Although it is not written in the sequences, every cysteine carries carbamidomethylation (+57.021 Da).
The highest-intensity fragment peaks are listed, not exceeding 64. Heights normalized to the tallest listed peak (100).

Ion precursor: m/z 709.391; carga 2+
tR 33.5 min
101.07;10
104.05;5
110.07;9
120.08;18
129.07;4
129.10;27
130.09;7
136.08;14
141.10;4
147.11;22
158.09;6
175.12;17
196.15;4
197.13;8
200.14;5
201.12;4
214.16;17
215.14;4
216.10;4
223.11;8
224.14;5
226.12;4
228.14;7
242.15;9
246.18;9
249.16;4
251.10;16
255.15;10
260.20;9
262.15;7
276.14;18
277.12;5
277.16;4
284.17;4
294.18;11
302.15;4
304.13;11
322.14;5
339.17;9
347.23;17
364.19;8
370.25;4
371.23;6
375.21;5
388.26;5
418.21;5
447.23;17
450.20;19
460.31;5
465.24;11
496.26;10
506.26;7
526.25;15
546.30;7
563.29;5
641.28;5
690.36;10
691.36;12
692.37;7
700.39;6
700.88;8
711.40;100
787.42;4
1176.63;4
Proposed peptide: QIVEDAKKPDFK (very likely, 90%)
Mods: none; Elemental formula: C64H104N16O20; Monoisotopic mass: 1416.7613 Da; Share of listed intensity explained: 24%; Bond coverage: 4 of 11; Protein: Glucose-signaling factor 2 (CAALFM_C100210CA, A0A1D8PC56); Protein's organism: Candida albicans; Residues whose order the peaks leave open: Q1-I2, V3-K8, P9-D10
Peak annotations: 101.07 (a1), 120.08 (imm(F)), 129.10 (y1-H2O), 130.09 (y1-NH3), 147.11 (y1), 214.16 (a2), 224.14 (b2-H2O), 242.15 (b2), 277.16 (y2-NH3), 294.18 (y2), 506.26 (y4), 700.39 (parent-H2O++), 700.88 (parent-NH3++), 1176.63 (y10)

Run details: Organism: Candida albicans. Conditions of this sample: material: isolated mitochondria; extract: FASP trypsin digest. Proteolysis: trypsin. Acquired on LTQ Orbitrap Elite with HCD.